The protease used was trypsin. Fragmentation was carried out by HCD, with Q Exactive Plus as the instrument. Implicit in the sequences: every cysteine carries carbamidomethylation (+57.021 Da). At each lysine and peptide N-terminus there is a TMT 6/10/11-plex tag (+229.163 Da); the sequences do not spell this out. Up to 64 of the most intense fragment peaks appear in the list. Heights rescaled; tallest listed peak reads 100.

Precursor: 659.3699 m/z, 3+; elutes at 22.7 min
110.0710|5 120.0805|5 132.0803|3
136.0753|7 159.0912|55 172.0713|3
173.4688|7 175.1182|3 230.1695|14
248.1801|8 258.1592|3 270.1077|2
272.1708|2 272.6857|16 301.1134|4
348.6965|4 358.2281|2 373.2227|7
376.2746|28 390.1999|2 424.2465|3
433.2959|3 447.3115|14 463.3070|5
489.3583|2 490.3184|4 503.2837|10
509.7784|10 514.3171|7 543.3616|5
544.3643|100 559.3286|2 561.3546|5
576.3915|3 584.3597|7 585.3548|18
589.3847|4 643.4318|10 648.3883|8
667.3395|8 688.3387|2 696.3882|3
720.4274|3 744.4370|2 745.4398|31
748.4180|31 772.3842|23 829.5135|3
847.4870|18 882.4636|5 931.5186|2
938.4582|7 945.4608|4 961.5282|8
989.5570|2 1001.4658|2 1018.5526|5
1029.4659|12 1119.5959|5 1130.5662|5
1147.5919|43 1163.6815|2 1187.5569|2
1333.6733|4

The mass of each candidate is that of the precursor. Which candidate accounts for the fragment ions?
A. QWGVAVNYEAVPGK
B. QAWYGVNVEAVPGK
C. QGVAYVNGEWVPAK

Best fit: C
Compare the matched b and y ions: 5 for A, 5 for B and 15 for C.

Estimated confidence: confident
Peak annotations:
544.36  y3
159.09  imm W
1147.59  b9
748.42  b5
376.27  y1
847.49  b6
585.35  b4
272.69  y3(2+)
230.17  tag ion
447.31  y2
643.43  y4
961.53  b7
514.32  b3
136.08  imm Y
1119.60  a9
1018.55  b8
1130.57  b9-NH3
301.11  int NGE
1333.67  b10
829.51  y5
172.07  int NG
720.43  a5
358.23  b1